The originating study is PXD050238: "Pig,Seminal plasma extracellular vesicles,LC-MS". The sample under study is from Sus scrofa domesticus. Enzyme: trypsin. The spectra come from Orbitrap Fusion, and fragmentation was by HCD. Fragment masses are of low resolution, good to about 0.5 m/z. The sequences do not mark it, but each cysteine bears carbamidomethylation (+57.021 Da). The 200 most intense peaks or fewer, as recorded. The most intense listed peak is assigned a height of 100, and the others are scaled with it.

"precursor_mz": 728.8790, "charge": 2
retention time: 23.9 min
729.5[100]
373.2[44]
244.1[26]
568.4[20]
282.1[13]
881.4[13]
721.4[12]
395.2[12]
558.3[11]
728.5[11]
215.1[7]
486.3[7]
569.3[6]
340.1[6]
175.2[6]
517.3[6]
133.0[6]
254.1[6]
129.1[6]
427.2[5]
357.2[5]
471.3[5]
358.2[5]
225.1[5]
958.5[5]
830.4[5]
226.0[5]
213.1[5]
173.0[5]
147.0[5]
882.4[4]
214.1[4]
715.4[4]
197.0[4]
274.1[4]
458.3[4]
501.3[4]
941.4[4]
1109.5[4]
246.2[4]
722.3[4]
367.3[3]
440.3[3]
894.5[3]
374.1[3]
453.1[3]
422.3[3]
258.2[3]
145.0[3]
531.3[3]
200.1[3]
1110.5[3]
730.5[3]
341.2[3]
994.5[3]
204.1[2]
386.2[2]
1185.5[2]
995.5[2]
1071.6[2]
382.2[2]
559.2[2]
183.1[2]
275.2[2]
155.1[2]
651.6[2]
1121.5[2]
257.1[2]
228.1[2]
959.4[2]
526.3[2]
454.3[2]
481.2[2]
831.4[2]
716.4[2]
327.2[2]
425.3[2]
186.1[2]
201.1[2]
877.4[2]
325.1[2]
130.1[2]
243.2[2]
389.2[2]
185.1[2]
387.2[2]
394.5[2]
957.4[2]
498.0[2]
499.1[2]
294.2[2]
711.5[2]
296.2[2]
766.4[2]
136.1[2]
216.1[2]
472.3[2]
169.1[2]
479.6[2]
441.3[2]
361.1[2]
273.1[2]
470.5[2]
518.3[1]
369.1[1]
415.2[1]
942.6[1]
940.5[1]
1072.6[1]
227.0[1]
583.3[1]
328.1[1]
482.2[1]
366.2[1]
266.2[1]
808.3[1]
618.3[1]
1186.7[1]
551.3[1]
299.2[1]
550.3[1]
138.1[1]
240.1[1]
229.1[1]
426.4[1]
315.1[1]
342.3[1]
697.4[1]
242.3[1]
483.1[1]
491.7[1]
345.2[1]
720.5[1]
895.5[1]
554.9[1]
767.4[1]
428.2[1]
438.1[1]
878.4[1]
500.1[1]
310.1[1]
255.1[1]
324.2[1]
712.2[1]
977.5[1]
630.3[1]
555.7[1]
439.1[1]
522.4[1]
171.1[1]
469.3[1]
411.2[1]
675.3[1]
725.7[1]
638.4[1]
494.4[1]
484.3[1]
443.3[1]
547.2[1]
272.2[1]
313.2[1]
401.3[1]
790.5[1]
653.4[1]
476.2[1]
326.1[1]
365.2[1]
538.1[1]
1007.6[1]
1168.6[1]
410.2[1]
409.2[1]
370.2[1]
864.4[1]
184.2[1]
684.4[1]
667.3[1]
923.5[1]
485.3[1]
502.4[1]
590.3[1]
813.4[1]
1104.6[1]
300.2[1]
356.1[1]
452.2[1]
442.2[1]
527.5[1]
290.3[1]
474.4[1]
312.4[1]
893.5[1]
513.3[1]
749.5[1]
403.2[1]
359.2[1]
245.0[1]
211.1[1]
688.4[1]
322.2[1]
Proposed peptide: ATVNLQDM(+15.99)PPVQK (confidence 0.99)
Molecular formula: C62H105N17O21S
Calculated mass: 1455.7392 Da
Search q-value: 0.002
Observed mass: 1455.743 Da
Residues whose order the peaks leave open: A1-T2, P10-Q12
Explained peaks:
129.1 y1-H2O
147.0 y1
155.1 b2-H2O
173.0 b2
244.1 a3
254.1 b3-H2O
272.2 b3
357.2 y3-NH3
386.2 b4
471.3 y4
472.3 y4 isotope
568.4 y5
569.3 y5 isotope
715.4 y6
716.4 y6 isotope
830.4 y7
831.4 y7 isotope
941.4 y8-NH3
942.6 y8-NH3 isotope
958.5 y8
959.4 y8 isotope
1071.6 y9
1072.6 y9 isotope